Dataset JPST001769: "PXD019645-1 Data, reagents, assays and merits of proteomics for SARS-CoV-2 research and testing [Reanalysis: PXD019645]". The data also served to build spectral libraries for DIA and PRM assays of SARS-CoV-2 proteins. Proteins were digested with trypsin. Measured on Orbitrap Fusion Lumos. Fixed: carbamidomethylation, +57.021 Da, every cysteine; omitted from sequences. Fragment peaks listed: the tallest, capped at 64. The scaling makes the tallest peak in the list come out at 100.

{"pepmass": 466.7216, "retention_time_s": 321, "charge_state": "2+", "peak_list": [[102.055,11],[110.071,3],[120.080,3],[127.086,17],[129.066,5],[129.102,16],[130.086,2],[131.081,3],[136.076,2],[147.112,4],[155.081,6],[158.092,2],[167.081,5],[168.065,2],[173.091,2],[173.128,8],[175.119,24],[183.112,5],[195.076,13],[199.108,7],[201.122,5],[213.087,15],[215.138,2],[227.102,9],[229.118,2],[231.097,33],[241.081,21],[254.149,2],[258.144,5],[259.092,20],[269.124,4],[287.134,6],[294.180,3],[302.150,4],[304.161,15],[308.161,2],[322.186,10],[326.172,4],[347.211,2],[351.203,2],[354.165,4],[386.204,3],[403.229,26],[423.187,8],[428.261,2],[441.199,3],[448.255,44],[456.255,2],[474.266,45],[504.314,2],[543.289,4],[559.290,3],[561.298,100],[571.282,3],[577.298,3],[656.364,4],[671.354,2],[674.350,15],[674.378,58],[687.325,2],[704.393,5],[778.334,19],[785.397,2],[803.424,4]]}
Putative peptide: EEPEPGFK (prob. 99%)
Error: -0.1 ppm; Matched intensity: 28%; Bond coverage: 6 of 7; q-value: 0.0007; Precursor neutral mass: 931.429 Da; Order not shown by the fragments: none
Explained peaks: 102.055: a1 | 120.080: immonium F | 129.102: y1-H2O | 130.086: y1-NH3 | 147.112: y1 | 231.097: a2 | 241.081: b2-H2O | 259.092: b2 | 294.180: y2 | 302.150: internal PGF | 351.203: y3 | 448.255: y4 | 559.290: y5-H2O | 577.298: y5 | 674.350: y6